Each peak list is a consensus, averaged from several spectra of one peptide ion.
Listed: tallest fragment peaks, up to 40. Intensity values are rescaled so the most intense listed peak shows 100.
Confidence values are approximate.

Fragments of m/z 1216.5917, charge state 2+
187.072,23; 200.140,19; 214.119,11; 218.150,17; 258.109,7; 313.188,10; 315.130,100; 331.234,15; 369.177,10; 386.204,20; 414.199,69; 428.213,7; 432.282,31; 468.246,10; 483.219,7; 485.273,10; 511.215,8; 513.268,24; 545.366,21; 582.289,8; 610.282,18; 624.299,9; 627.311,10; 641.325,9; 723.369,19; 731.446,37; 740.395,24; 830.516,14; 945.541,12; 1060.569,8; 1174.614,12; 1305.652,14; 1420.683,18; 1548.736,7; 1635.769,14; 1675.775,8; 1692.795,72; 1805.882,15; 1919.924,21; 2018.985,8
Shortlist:
1. GEQVVNIGSQDMNDDVWLTLAK (prob. 99%)
Mods: none
Elemental formula: C104H166N28O37S
Calculated mass: 2431.1689 Da
Stretches of unproven order: G1-E2, A21-K22
Fragment annotation:
218.150 y2
331.234 y3
432.282 y4
545.366 y5
731.446 y6
830.516 y7
945.541 y8
1060.569 y9
1174.614 y10
1305.652 y11
1420.683 y12
1548.736 y13
1635.769 y14
1692.795 y15
1805.882 y16
1919.924 y17
2018.985 y18
187.072 b2
315.130 b3
414.199 b4
513.268 b5
627.311 b6
740.395 b7
200.140 y2-H2O
1675.775 y15-NH3
610.282 b6-NH3
723.369 b7-NH3
386.204 a4
485.273 a5
214.119 internal VN
258.109 internal EQ
313.188 internal VVN

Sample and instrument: The biological material was derived from Escherichia coli. Fragmentation mode: HCD.